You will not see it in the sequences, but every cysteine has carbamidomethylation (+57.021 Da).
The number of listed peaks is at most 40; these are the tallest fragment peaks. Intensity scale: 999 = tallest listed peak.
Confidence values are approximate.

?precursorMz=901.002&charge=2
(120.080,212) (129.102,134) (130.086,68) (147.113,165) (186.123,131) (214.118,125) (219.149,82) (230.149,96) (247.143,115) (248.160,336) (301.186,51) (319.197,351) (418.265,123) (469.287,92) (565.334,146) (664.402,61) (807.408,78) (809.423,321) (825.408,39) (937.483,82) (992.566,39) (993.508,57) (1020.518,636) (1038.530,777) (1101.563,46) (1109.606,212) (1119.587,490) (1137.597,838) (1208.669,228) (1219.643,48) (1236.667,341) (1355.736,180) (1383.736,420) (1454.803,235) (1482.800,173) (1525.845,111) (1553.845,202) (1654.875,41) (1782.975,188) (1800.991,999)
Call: NVVRPQDQTVVFVATK (99%)
Modified residues: none | Molecular formula: C80H133N23O24 | Monoisotopic mass: 1799.9894 Da | Bonds covered: 11 of 15 | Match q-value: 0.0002 | Residues whose order the peaks leave open: N1-V2, V3-R4, P5-D7
Peak assignments: prec at 1800.991, b10 at 1137.597, b9 at 1038.530, b9-H2O at 1020.518, b10-H2O at 1119.587, b12 at 1383.736, y3 at 319.197, b11 at 1236.667, y2 at 248.160, b7 at 809.423, a13 at 1454.803, a11 at 1208.669, immonium F at 120.080, a10 at 1109.606, b14 at 1553.845, a12 at 1355.736, b13 at 1482.800, y1 at 147.113, y5 at 565.334, y1-H2O at 129.102, a2 at 186.123, b2 at 214.118, y4 at 418.265, internal VF at 247.143, a14 at 1525.845, y2-H2O at 230.149, b4 at 469.287, b8 at 937.483, internal VF-CO at 219.149, y1-NH3 at 130.086, y6 at 664.402, y3-H2O at 301.186, b11-NH3 at 1219.643, b15 at 1654.875, y9 at 992.566

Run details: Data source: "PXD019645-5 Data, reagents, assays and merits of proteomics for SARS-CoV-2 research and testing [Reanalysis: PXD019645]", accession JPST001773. The protein sample was treated with trypsin for digestion. Spectra from Orbitrap Fusion Lumos.